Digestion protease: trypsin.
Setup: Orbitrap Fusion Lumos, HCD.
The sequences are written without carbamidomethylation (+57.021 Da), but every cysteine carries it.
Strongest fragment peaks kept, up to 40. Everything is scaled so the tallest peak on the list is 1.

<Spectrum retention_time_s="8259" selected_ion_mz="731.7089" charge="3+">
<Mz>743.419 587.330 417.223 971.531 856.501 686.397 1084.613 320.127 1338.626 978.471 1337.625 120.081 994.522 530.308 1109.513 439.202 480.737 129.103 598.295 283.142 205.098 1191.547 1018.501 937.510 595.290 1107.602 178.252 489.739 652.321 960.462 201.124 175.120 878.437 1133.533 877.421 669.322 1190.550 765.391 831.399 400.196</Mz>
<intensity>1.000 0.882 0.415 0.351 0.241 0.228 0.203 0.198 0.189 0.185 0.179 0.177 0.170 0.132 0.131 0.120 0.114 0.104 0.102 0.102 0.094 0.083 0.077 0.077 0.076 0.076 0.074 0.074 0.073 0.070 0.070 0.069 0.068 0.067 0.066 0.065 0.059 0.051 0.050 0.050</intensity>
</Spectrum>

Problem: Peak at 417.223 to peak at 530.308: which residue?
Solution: Spacing 113.085 -> leucine or isoleucine (L/I), residue mass 113.084.

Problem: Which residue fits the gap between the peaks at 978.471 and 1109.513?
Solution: The two peaks differ by 131.042; this matches methionine (M), residue mass 131.040.

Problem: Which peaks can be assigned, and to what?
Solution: 175.120 is y1 +R | 417.223 is y5 | 530.308 is y6 +I | 587.330 is y7 +G | 686.397 is y8 +V | 743.419 is y9 +G | 856.501 is y10 +I | 971.531 is y11 +D | 1084.613 is y12 +L | 937.510 is y19²⁺ | 205.098 is b2 +FG | 320.127 is b3 +D | 595.290 is b5 +FK | 877.421 is b8 +PGQ | 978.471 is b9 +T | 489.739 is b9²⁺ | 1109.513 is b10 +M | 1337.625 is b12 +LD | 669.322 is b12²⁺ | 400.196 is y5-NH3 | 960.462 is b9-H2O | 480.737 is b9-H2O²⁺ | 283.142 is PGQ internal | 120.081 is imm. F | 1338.626 is b12 M+1

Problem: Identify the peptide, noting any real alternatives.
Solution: FGDFKPGQTMLDIGVGIGGGAR
Estimated probability: 99%
Close rivals: nothing close

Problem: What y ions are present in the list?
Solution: y1, y5, y6, y7, y8, y9, y10, y11, y12 and y19.

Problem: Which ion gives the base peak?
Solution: m/z 743.419 is assigned as y9, that is, the last 9 residues (GVGIGGGAR), charge 1+.